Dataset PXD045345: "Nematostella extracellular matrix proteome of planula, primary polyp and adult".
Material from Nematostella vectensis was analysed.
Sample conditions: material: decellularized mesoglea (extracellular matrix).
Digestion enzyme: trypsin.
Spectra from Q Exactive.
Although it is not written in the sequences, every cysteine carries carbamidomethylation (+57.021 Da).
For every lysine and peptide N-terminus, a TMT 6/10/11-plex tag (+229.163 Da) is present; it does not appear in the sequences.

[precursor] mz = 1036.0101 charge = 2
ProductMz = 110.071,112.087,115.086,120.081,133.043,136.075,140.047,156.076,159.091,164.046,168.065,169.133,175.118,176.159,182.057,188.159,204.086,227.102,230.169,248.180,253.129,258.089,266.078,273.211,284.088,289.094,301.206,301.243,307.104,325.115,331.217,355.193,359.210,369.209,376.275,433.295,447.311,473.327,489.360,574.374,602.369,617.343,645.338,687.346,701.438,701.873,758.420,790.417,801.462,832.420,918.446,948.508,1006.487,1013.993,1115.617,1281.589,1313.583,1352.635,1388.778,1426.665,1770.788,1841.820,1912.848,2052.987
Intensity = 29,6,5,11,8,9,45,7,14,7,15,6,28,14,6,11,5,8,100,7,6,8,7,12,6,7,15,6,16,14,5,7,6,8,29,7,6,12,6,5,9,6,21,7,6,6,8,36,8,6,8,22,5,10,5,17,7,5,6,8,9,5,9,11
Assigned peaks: 175.118 = y1+ +R, 790.417 = y7+, 1006.487 = y9+ +TD, 1313.583 = y11+ +CF, 1426.665 = y12+ +L, 1770.788 = y15+ +TNE, 301.206 = b1+ +A, 645.338 = b4+ +TNE, 758.420 = b5+ +L, 918.446 = b6+ +C, 1281.589 = b9+ +FTD, 1352.635 = b10+ +A, 273.211 = a1+, 617.343 = a4+, 112.087 = imm R-NH3, 120.081 = imm F, 133.043 = imm C(cam), 159.091 = imm W, 230.169 = intact tag
Candidate peptides:
1) ATNELCFTDAGTWSIR 99%
Intensity explained: 42% | Bond coverage: 8 of 15 | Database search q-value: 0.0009 | Measured neutral mass: 2070.006 Da | Order taken from the database: T2-E4, T8-D9, G11-I15